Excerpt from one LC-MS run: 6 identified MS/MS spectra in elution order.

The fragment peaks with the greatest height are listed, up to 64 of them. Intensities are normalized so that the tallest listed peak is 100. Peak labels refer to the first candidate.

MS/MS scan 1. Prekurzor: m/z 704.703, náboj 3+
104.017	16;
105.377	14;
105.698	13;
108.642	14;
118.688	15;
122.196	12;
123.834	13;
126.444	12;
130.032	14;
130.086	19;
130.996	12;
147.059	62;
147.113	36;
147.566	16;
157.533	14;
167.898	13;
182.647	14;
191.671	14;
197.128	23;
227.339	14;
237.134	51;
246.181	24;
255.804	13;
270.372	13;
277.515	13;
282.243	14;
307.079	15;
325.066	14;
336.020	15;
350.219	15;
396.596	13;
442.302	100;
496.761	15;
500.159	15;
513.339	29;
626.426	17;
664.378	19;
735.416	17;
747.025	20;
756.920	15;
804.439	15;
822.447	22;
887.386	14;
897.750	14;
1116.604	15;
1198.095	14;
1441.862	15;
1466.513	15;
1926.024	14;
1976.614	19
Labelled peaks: 130.09 (y1-NH3), 147.11 (y1), 237.13 (b2), 246.18 (y2), 350.22 (b3), 442.30 (y4), 513.34 (y5), 626.43 (y6), 664.38 (b6), 735.42 (b7), 804.44 (b8-H2O), 822.45 (b8), 1116.60 (y10)
Peptide: HVIISNASC[+71.0371]TTNC[+71.0371]LAPVVK 90%
Measured neutral mass: 2111.087 Da

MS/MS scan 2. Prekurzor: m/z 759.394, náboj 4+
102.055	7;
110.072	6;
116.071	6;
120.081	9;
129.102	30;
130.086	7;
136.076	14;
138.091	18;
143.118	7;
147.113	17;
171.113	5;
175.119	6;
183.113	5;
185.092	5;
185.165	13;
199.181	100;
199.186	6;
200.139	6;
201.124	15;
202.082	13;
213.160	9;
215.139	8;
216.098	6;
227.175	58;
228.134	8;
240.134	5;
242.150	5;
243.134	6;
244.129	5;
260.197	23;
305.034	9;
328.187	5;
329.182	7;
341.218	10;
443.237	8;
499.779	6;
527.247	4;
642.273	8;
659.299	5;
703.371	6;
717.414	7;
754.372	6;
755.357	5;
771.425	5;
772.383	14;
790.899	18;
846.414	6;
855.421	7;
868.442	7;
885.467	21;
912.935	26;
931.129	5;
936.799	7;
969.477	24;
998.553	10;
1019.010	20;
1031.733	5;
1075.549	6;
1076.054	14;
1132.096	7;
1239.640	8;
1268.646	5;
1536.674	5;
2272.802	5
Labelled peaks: 102.06 (immonium E), 110.07 (immonium H), 129.10 (y1-H2O), 130.09 (y1-NH3), 147.11 (y1), 185.17 (LV-CO internal), 199.18 (a2), 200.14 (AK internal), 202.08 (NS internal), 213.16 (LV internal), 215.14 (EL-CO internal), 216.10 (TN internal), 227.18 (b2), 228.13 (IN internal), 243.13 (EL internal), 260.20 (y2), 328.19 (VLD internal), 329.18 (TNL internal), 341.22 (b3), 443.24 (y8-H2O(2+)), 717.41 (y6), 754.37 (b7-H2O), 755.36 (b7-NH3), 772.38 (b7), 790.90 (y14(2+)), 846.41 (y15-H2O(2+)), 855.42 (y15(2+)), 868.44 (b8-NH3), 885.47 (b8), 912.94 (y16(2+)), 936.80 (y25(3+)), 969.48 (y17(2+)), 998.55 (b9), 1019.01 (y18(2+)), 1075.55 (y19(2+)), 1076.05 (y19(2+) M+1), 1132.10 (y20(2+)), 1239.64 (y22(2+)), 1268.65 (y11)
Peptide: LINSETNLLVLDEPTNHLDADAKEELK 99%
Intensity explained: 77% | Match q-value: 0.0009 | Measured neutral mass: 3033.547 Da

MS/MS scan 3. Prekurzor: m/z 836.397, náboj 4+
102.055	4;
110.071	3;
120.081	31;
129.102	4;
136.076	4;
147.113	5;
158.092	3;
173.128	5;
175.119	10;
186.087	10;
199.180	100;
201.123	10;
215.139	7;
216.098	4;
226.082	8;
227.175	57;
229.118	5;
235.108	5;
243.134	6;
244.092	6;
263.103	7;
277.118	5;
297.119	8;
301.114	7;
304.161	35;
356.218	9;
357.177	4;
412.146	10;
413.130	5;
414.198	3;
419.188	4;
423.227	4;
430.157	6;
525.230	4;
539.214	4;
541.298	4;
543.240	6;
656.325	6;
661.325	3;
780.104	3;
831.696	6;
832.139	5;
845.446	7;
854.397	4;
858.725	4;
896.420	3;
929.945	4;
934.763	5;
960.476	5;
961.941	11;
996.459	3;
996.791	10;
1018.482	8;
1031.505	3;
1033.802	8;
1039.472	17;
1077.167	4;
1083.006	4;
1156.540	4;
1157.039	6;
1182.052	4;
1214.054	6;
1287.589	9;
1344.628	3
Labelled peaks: 102.06 (immonium E), 120.08 (immonium F), 158.09 (y1-NH3), 173.13 (LS-CO internal), 175.12 (y1), 186.09 (NA internal), 199.18 (a2), 201.12 (LS internal), 215.14 (IE-CO internal), 216.10 (SQ internal), 226.08 (EN-H2O internal), 227.18 (b2), 229.12 (DI internal), 235.11 (FD-CO internal), 243.13 (IE internal), 244.09 (EN internal), 263.10 (FD internal), 277.12 (FE internal), 301.11 (NAD internal), 304.16 (y2), 356.22 (b3), 357.18 (IEN internal), 414.20 (NADI internal), 419.19 (y3), 423.23 (y7(2+)), 430.16 (ENAD internal), 539.21 (FDFE internal), 541.30 (b5), 656.33 (b6), 661.33 (y5), 832.14 (p-NH3(4+)), 845.45 (y7), 854.40 (y14(2+)), 858.73 (y21(3+)), 896.42 (y22(3+)), 929.95 (y16-CH4SO(2+)), 934.76 (y23(3+)), 960.48 (y8), 961.94 (y16(2+)), 996.46 (y25(3+)), 996.79 (y25(3+) M+1), 1018.48 (y17(2+)), 1031.51 (b9), 1039.47 (y26(3+)), 1077.17 (y27(3+)), 1083.01 (y18(2+)), 1156.54 (y19(2+)), 1157.04 (y19(2+) M+1), 1182.05 (y20-CH4SO(2+)), 1214.05 (y20(2+)), 1287.59 (y21(2+))
Peptide: IIENADIFDFELSQEDM[Oxidation]DKIDALNKDER 99%
Intensity explained: 87% | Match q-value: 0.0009 | Measured neutral mass: 3341.559 Da

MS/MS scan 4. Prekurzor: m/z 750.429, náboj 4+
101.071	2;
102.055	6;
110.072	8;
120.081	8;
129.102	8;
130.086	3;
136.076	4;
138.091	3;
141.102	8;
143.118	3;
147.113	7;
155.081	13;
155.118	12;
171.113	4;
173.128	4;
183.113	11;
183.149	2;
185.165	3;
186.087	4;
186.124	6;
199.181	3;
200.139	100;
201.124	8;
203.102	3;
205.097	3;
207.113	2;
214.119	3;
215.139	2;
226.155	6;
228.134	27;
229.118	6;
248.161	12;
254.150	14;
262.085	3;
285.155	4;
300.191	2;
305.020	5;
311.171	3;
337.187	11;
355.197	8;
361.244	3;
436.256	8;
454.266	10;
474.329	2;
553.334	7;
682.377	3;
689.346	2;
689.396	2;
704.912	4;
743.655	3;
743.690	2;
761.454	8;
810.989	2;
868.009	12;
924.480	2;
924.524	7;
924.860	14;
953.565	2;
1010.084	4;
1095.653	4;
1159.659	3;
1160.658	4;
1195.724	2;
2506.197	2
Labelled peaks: 102.06 (immonium E), 110.07 (immonium H), 129.10 (y1-H2O), 130.09 (y1-NH3), 143.12 (GI-CO internal), 147.11 (y1), 155.08 (PG internal), 171.11 (GI internal), 173.13 (VT-CO internal), 183.11 (VT-H2O internal), 186.09 (AN internal), 186.12 (NV-CO internal), 200.14 (a2), 201.12 (VT internal), 214.12 (NV internal), 215.14 (IT internal), 228.13 (b2), 229.12 (VE internal), 248.16 (y2), 254.15 (PGV internal), 285.16 (NGI internal), 300.19 (VTV internal), 355.20 (PGVT internal), 361.24 (y3), 454.27 (PGVTV internal), 474.33 (y4), 553.33 (PGVTVV internal), 704.91 (y12(2+)), 761.45 (y13(2+)), 810.99 (y14(2+)), 868.01 (y15(2+)), 924.52 (y26(3+)), 924.86 (y26(3+) M+1), 1010.08 (y18(2+)), 1095.65 (y9), 1159.66 (y21(2+))
Peptide: NIPGVTVVEANGINVLDVVNHEKLLITK 90%
Intensity explained: 75% | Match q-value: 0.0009 | Measured neutral mass: 2997.687 Da

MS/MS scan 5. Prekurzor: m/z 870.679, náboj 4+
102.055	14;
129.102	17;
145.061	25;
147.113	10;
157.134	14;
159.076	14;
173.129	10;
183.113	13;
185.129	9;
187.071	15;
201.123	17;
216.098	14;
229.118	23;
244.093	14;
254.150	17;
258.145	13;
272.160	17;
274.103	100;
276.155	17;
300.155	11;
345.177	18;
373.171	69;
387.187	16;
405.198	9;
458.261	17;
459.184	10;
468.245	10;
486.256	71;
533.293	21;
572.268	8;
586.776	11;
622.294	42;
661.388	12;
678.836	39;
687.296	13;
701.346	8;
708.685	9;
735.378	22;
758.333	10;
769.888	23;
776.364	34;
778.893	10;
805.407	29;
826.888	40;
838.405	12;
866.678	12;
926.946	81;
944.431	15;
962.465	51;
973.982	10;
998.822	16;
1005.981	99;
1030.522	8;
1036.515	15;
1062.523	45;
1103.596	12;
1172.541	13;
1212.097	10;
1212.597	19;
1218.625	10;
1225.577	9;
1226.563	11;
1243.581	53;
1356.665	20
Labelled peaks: 102.06 (immonium E), 129.10 (y1-H2O), 145.06 (b2), 147.11 (y1), 157.13 (AL-CO internal), 159.08 (SA internal), 173.13 (LS-CO internal), 183.11 (LS-H2O internal), 185.13 (AL internal), 187.07 (GE internal), 201.12 (LS internal), 216.10 (SQ internal), 229.12 (EV internal), 244.09 (NE internal), 254.15 (LSA-H2O internal), 258.15 (y2-H2O), 272.16 (LSA internal), 274.10 (b3), 276.16 (y2), 300.16 (IDA internal), 345.18 (a4), 373.17 (b4), 387.19 (y3-H2O), 405.20 (y3), 458.26 (a5), 459.18 (SQNE internal), 468.25 (b5-H2O), 486.26 (b5), 533.29 (y4), 661.39 (y5), 701.35 (b7), 708.69 (y19(3+)), 776.36 (y13(2+)), 826.89 (y14(2+)), 926.95 (y16(2+)), 944.43 (b9), 962.47 (y17(2+)), 973.98 (y18-CH4SO(2+)), 998.82 (y27(3+)), 1005.98 (y18(2+)), 1030.52 (y19-CH4SO(2+)), 1036.52 (y28(3+)), 1062.52 (y19(2+)), 1103.60 (y9), 1172.54 (b11), 1212.10 (y22(2+)), 1212.60 (y22(2+) M+1), 1218.63 (y10), 1225.58 (b12-H2O), 1226.56 (b12-NH3), 1243.58 (b12), 1356.67 (b13)
Peptide: SGEVLSQNEIDALLSAISTGEM[Oxidation]DAEELKKEEK 99%
Intensity explained: 84% | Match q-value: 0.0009 | Measured neutral mass: 3478.687 Da

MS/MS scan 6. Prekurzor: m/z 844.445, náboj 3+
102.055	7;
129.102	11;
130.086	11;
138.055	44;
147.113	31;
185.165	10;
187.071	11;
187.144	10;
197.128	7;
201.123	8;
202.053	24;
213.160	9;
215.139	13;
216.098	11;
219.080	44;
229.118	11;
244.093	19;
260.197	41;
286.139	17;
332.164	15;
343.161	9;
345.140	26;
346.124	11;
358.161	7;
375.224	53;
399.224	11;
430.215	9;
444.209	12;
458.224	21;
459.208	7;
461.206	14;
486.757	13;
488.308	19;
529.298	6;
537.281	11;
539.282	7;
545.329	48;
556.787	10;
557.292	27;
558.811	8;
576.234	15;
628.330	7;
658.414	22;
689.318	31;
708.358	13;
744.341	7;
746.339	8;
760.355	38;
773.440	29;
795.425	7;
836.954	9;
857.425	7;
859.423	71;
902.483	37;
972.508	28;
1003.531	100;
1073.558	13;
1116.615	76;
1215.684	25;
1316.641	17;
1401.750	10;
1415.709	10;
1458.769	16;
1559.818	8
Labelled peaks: 102.06 (immonium E), 129.10 (y1-H2O), 130.09 (y1-NH3), 147.11 (y1), 185.17 (VL-CO internal), 187.07 (GE internal), 187.14 (LT-CO internal), 197.13 (LT-H2O internal), 201.12 (DI-CO internal), 213.16 (VL internal), 215.14 (LT internal), 216.10 (TGG internal), 219.08 (b2), 229.12 (DI internal), 244.09 (GGE internal), 260.20 (y2), 286.14 (GEV internal), 332.16 (b3), 343.16 (GGEV internal), 345.14 (TGGE internal), 346.12 (TED internal), 358.16 (LED internal), 375.22 (y3), 399.22 (DIAV internal), 459.21 (ITED internal), 461.21 (b4), 488.31 (y4), 545.33 (y5), 558.81 (y10(2+)), 576.23 (b5), 658.41 (y6), 689.32 (b6), 760.36 (b7), 773.44 (y7), 795.43 (b8-CH4SO), 836.95 (y16(2+)), 859.42 (b8), 902.48 (y8), 972.51 (b9), 1003.53 (y9), 1073.56 (b10), 1116.62 (y10), 1215.68 (y11), 1316.64 (b13), 1401.75 (y13), 1415.71 (b14), 1458.77 (y14), 1559.82 (y15)
Peptide: AM[Oxidation]LEDIAVLTGGEVITEDLGLDLK 99%
Intensity explained: 82% | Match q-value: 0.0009 | Measured neutral mass: 2530.313 Da

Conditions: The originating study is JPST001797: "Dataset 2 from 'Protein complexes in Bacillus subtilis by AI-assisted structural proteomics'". Origin (species): Bacillus subtilis subsp. subtilis str. 168. Whole-cell crosslinking mass spectrometry maps protein-protein interactions in Bacillus subtilis. Cells were crosslinked in suspension with the cleavable crosslinker DSSO, lysed, and this dataset covers the cell debris (insoluble) proteome, digested, enriched and fractionated by strong cation exchange and peptide size exclusion chromatography. Interactions were used to validate AlphaFold-Multimer structural models. Sample conditions: strain: 168; material: cell debris (insoluble fraction); treatment: in-cell crosslinking with DSSO; fraction: SCX 7, SEC 7. The proteins underwent trypsin digestion. Acquired on Q Exactive HF.